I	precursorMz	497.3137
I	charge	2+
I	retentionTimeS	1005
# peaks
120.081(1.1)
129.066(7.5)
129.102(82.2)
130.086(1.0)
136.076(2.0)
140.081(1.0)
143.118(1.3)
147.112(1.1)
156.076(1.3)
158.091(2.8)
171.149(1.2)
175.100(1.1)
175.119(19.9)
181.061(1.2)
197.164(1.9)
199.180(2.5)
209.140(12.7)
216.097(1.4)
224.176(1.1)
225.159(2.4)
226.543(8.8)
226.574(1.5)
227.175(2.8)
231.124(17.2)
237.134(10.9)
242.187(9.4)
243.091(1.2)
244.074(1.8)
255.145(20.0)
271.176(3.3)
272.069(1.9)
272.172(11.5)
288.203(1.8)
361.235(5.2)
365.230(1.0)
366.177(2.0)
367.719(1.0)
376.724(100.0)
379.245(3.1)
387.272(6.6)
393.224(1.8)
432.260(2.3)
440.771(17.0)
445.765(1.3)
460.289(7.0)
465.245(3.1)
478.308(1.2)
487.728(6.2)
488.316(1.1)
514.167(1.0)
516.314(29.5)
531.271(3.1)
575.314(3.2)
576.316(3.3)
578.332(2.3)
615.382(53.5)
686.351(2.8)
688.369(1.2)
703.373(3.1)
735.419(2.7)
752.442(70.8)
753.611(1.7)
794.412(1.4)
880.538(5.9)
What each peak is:
y1: 175.12
y2: 288.20
y3: 387.27
y4: 516.31
y5: 615.38
y6: 752.44
y6^2+: 376.72
y7: 880.54
y7^2+: 440.77
b2: 242.19
b3: 379.25
y1-NH3: 158.09
y2-NH3: 271.18
y6-NH3: 735.42
y6-H2O^2+: 367.72
y7-NH3^2+: 432.26
b2-H2O: 224.18
b2-NH3: 225.16
b3-H2O: 361.24
internal HV-CO: 209.14
internal HV: 237.13
internal KHV: 365.23
internal HVE: 366.18
internal HVEV: 465.25
Possible identities:
1. IKHVEVIR	99%
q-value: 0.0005; From protein: L-lysine 2,3-aminomutase (ablA, A0ABX5QU99); Residues: 193-200; Taxon: Fervidobacterium changbaicum; Observed mass: 992.613 Da

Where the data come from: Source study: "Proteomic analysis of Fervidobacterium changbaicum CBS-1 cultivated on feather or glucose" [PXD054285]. Species of origin: Fervidobacterium changbaicum. The peptides come from proteins digested with trypsin. Source instrument: Orbitrap Exploris 480.